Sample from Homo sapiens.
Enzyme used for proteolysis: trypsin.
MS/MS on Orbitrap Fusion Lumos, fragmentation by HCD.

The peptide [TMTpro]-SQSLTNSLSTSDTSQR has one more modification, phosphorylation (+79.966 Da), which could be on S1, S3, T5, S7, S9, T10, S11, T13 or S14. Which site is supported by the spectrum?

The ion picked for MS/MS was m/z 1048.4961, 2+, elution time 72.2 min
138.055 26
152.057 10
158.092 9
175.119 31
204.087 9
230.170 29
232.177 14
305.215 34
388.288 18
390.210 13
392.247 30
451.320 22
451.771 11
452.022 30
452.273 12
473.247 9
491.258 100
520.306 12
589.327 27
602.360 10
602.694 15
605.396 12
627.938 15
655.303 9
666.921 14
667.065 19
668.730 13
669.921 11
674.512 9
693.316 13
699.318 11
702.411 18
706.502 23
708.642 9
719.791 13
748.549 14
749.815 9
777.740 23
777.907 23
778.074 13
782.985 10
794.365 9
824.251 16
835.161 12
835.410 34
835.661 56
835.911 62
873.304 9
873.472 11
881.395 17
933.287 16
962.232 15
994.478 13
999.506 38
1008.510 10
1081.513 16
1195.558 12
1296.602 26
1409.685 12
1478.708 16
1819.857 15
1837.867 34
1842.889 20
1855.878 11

The fragment evidence, b1 at 392.247 and b2 at 520.306, agrees with S3 but not with S1. Take y12 at 1296.602 and y13 at 1409.685: this evidence fits S3 and not T5. There is a fit between y10 at 1081.513, y12 at 1296.602 and y13 at 1409.685 and S3, and none between y10 at 1081.513, y12 at 1296.602 and y13 at 1409.685 and S7. The site of modification is S3; the peptide is [TMTpro]-SQS[Phospho]LTNSLSTSDTSQR.

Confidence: 0.99
Peak identities:
- 158.092: y1-NH3
- 175.119: y1
- 305.215: whole tag
- 390.210: y3
- 392.247: b1
- 473.247: y4-H2O
- 491.258: y4
- 520.306: b2
- 589.327: b3-H3PO4
- 693.316: y6
- 702.411: b4-H3PO4
- 794.365: y7
- 881.395: y8
- 994.478: y9
- 999.506: precursor-H3PO4++
- 1081.513: y10
- 1195.558: y11
- 1296.602: y12
- 1409.685: y13
- 1478.708: y14-H3PO4